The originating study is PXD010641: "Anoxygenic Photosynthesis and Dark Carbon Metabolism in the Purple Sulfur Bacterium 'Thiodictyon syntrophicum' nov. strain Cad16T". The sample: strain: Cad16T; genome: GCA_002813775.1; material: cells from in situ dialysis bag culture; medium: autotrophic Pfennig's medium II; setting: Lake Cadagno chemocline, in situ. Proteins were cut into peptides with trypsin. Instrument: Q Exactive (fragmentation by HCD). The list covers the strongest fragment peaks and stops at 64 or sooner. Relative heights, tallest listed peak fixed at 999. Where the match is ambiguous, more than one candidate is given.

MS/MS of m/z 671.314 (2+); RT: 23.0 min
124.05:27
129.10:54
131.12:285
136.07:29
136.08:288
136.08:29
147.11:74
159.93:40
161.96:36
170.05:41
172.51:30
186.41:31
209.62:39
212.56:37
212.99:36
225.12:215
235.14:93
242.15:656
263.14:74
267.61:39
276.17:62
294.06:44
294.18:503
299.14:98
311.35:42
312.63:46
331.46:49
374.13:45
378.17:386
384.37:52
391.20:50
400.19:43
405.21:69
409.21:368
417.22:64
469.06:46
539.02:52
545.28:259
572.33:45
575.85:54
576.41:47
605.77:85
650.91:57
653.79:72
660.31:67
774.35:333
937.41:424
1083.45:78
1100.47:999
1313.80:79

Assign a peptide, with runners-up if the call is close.
LQYYNDQNQR (99%)

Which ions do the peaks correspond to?
imm. Y 136.08, b2-NH3 225.12, b2 242.15, y3-NH3 400.19, b3 405.21, y3 417.22, y4 545.28, y9-H2O++ 605.77, y5 660.31, y6 774.35, y7 937.41, y8-NH3 1083.45, y8 1100.47

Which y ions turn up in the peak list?
y3, y4, y5, y6, y7 and y8.